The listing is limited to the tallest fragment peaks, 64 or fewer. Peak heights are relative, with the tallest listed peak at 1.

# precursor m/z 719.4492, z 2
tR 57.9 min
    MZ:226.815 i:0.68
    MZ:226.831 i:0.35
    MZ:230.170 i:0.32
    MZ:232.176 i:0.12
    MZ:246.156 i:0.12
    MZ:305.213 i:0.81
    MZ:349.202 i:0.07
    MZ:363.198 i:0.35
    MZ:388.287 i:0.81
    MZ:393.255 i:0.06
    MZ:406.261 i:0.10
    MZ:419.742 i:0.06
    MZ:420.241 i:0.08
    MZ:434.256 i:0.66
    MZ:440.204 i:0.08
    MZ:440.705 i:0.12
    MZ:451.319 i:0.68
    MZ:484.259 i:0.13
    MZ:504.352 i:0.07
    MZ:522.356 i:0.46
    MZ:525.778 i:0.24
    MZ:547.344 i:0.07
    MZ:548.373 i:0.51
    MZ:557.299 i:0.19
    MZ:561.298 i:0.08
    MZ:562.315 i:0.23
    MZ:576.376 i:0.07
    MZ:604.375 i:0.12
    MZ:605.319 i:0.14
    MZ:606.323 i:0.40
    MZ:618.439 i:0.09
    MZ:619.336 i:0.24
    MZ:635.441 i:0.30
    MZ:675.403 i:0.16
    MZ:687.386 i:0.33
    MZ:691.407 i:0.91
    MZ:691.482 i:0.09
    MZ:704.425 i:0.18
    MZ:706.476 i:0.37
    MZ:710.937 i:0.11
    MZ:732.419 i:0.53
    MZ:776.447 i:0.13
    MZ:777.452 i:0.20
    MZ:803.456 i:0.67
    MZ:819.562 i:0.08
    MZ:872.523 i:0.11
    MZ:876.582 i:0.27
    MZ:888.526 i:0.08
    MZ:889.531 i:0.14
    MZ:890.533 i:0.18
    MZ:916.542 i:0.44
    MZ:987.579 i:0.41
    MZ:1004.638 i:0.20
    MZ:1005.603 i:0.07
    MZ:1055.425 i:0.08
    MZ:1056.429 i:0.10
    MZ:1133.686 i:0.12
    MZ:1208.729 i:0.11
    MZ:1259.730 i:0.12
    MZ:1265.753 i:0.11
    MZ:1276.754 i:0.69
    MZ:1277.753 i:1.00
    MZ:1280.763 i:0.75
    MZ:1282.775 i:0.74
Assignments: 451.319 y1 +K(tmtpro); 522.356 y2 +A; 635.441 y3 +L; 706.476 y4 +A; 819.562 y5 +L; 876.582 y6 +G; 1004.638 y7 +Q; 434.256 b1 +(tmtpro)-E; 562.315 b2 +Q; 619.336 b3 +G; 732.419 b4 +L; 803.456 b5 +A; 916.542 b6 +L; 987.579 b7 +A; 406.261 a1; 704.425 a4; 710.937 precursor-NH3 2+; 305.213 cleaved tag
Match: (tmtpro)-EQGLALAK(tmtpro)
Match confidence: 0.99
Mods: a TMTpro tag on the N-terminus and a TMTpro tag on K8; Mass error: -0.7 ppm; Intensity explained: 37%; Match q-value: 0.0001; Observed mass: 1436.884 Da

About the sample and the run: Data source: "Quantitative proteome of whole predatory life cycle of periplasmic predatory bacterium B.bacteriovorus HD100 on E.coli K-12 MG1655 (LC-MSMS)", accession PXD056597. Source organism: Bdellovibrio bacteriovorus HD100. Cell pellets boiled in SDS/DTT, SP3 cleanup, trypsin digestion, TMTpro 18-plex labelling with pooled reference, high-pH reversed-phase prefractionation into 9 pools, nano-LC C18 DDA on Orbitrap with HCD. Sample details: strain: HD100 and K-12 MG1655; material: cell pellet; genotype: wild type; medium: Ca/HEPES buffer. Digestion protease: trypsin. Analysis was carried out on Orbitrap Fusion Lumos.